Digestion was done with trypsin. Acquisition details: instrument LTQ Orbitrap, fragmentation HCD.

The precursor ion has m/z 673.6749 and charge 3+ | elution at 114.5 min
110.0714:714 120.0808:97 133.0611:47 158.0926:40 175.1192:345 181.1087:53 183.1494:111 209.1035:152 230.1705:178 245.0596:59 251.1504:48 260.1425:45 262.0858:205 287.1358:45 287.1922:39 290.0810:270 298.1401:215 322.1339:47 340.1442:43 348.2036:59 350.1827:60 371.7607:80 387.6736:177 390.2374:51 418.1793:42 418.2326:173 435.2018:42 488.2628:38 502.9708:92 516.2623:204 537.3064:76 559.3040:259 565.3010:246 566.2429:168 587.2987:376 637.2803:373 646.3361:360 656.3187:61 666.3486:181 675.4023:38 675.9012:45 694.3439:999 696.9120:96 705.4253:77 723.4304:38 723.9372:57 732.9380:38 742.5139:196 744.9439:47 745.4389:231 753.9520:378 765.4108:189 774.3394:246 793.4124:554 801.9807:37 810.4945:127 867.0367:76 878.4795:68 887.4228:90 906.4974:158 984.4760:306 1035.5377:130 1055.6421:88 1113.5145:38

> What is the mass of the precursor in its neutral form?
The expression (m/z − 1.00728) × 3 evaluates to 2018.003 Da.

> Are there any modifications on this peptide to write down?
Reportable modification: yes; a TMT 6/10/11-plex tag on the N-terminus.

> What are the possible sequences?
[TMT6plex]-GMFEVLEPLHAMMER (prob. 99%)

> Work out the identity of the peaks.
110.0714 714 immonium H
120.0808 97 immonium F
133.0611 47 unknown
158.0926 40 y1-17
175.1192 345 y1
181.1087 53 internal HA-28
183.1494 111 unknown
209.1035 152 internal HA
230.1705 178 tag ion
245.0596 59 unknown
251.1504 48 internal LH
260.1425 45 unknown
262.0858 205 unknown
287.1358 45 y2-17
287.1922 39 b1
290.0810 270 unknown
298.1401 215 unknown
322.1339 47 unknown
340.1442 43 internal HAM
348.2036 59 internal PLH
350.1827 60 unknown
371.7607 80 unknown
387.6736 177 y6^2
390.2374 51 a2
418.1793 42 y3-17
418.2326 173 b2
435.2018 42 y3
488.2628 38 unknown
502.9708 92 unknown
516.2623 204 unknown
537.3064 76 a3
559.3040 259 unknown
565.3010 246 b3
566.2429 168 y4
587.2987 376 unknown
637.2803 373 y5
646.3361 360 unknown
656.3187 61 unknown
666.3486 181 a4
675.4023 38 unknown
675.9012 45 unknown
694.3439 999 b4
696.9120 96 unknown
705.4253 77 unknown
723.4304 38 unknown
723.9372 57 unknown
732.9380 38 unknown
742.5139 196 unknown
744.9439 47 unknown
745.4389 231 unknown
753.9520 378 unknown
765.4108 189 unknown
774.3394 246 y6
793.4124 554 b5
801.9807 37 unknown
810.4945 127 unknown
867.0367 76 unknown
878.4795 68 unknown
887.4228 90 y7
906.4974 158 b6
984.4760 306 y8
1035.5377 130 b7
1055.6421 88 unknown
1113.5145 38 y9

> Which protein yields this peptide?
Serine/threonine-protein kinase mTOR (MTOR, P42345), residues 2046 to 2060.

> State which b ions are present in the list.
b1, b2, b3, b4, b5, b6 and b7.